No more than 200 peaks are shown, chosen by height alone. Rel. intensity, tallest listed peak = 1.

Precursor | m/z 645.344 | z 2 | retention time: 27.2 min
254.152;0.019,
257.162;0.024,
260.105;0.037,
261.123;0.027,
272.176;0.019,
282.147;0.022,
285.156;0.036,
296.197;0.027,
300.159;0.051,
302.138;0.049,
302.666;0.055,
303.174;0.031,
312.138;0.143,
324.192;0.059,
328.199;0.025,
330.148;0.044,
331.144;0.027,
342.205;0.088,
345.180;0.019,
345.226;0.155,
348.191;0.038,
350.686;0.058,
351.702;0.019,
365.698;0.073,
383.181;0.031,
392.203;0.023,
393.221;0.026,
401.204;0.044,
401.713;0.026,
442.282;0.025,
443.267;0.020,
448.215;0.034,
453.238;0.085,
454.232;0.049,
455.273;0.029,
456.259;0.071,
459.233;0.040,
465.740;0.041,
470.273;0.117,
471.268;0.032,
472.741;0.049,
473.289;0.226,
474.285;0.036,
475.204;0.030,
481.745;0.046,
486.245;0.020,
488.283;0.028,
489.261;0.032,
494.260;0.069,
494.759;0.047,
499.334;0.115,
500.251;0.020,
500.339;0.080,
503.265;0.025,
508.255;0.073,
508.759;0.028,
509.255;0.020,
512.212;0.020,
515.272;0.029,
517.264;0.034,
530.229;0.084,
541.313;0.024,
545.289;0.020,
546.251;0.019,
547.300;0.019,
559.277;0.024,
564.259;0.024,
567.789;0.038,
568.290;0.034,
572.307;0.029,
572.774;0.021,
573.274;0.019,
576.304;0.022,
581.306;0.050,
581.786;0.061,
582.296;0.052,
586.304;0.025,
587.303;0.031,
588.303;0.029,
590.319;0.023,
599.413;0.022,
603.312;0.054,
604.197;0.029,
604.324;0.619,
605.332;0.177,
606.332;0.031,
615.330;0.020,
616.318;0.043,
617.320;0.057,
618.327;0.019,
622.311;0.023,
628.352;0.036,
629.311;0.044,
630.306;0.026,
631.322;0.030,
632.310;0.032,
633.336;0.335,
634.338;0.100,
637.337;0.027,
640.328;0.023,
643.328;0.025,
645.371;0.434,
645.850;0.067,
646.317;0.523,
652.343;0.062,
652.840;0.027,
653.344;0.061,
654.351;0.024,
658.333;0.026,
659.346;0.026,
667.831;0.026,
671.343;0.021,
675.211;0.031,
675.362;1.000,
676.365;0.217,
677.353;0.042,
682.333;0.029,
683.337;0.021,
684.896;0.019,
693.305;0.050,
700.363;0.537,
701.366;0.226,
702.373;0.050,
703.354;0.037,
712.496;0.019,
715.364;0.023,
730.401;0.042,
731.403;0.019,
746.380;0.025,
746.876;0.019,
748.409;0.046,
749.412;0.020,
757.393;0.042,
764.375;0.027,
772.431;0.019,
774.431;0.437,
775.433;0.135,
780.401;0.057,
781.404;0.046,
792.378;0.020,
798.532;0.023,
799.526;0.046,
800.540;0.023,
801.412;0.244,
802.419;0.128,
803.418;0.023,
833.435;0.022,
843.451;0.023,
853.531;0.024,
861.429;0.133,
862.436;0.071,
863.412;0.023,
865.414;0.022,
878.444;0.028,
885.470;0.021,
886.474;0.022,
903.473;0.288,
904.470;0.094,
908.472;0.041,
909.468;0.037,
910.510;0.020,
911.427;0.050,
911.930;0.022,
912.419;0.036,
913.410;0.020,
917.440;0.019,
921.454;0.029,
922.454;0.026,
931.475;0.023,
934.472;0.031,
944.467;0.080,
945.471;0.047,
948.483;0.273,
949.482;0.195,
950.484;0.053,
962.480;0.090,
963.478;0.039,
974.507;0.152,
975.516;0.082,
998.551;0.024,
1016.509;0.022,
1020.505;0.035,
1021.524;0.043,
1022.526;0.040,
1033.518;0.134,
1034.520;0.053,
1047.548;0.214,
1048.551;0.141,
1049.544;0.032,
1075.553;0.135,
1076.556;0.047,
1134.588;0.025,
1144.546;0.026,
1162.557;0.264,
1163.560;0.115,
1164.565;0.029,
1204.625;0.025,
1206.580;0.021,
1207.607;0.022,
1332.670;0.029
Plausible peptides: {"EIVFTPGELER": "probable, 90%"}
Modified residues: none | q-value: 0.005 | Stretches of unproven order: E1-I2, G7-R11
Ions assigned:
- b3-H2O, 324.192
- b3, 342.205
- y6++, 350.686
- y7-H2O++, 392.203
- y8-H2O++, 465.740
- y9-H2O++, 515.272
- b5-H2O, 572.307
- b5, 590.319
- y5, 603.312
- y6, 700.363
- y6 13C, 701.366
- y6 13C2, 702.373
- y7, 801.412
- y7 13C, 802.419
- y7 13C2, 803.418
- y8, 948.483
- y8 13C, 949.482
- y8 13C2, 950.484
- y9, 1047.548
- y9 13C, 1048.551
Probably mixed in: GKANVYPMTAEVAMQLGR [z=3] - b3 257.162, y3 345.226, b5 470.273, y5 604.324, b6 633.336, y6 675.362, y7 774.431, b8 861.429, y8 903.473, b9 962.480, y9 974.507, b10 1033.518, y10 1075.553, b11 1162.557, b13 1332.670

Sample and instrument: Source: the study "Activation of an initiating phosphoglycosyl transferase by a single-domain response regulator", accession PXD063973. Taxonomy: Myxococcus xanthus DK 1622. Conditions of this sample: strain: DK1622 background; material: cells. The protease here was trypsin. Recorded with HCD fragmentation (instrument: Orbitrap Exploris 480).